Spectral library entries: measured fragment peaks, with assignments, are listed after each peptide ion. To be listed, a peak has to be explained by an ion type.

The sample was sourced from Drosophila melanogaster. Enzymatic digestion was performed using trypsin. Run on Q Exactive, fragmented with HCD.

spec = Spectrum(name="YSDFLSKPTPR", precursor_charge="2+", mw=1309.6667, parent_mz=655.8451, peaks=[(272.171, 100, "y2"), (136.076, 20, "imm(Y)"), (685.398, 17, "y6"), (120.081, 16, "imm(F)"), (175.119, 13, "y1"), (470.271, 12, "y4"), (798.483, 8, "y7"), (366.129, 8, "b3"), (255.145, 7, "y2-17"), (598.368, 5, "y5"), (223.107, 4, "a2"), (350.135, 4, "internal SDF"), (348.119, 4, "b3-18"), (473.280, 3, "y8^2"), (1060.582, 3, "y9"), (945.550, 3, "y8"), (235.106, 2, "internal DF-28"), (201.123, 2, "internal LS"), (263.102, 2, "internal DF"), (251.102, 2, "b2"), (216.134, 2, "internal SK")])
ID confidence: 0.90